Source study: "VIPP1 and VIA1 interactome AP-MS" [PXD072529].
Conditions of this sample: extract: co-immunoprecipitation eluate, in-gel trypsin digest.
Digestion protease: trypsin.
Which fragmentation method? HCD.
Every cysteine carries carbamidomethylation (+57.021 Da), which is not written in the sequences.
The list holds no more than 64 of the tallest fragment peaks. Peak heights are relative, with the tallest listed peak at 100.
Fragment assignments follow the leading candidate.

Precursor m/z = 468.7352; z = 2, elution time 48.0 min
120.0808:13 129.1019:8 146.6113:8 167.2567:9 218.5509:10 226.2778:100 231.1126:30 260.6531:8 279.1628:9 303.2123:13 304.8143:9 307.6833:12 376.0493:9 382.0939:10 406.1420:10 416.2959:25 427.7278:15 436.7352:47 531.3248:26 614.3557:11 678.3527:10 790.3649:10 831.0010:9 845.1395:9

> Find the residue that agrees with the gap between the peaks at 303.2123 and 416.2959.
The distance between the peaks is 113.0836, which fits the residue mass of leucine or isoleucine (L/I), 113.0841.

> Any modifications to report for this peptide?
Yes. What should be reported: cyclisation to pyroglutamate on the N-terminus and oxidation on M3.

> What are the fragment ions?
303.2123: y2 +RK; 416.2959: y3 +I; 531.3248: y4 +D; 678.3527: y5 +M[+15.9949]; 406.1420: b3 +[-17.0265]-QFM[+15.9949]; 790.3649: b6 +DIR; 129.1019: y1-H2O; 614.3557: y5-CH4SO; 231.1126: a2; 436.7352: prec-CH4SO 2+; 120.0808: Imm-F

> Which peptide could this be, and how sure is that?
[-17.0265]-QFM[+15.9949]DIRK (confidence 0.99)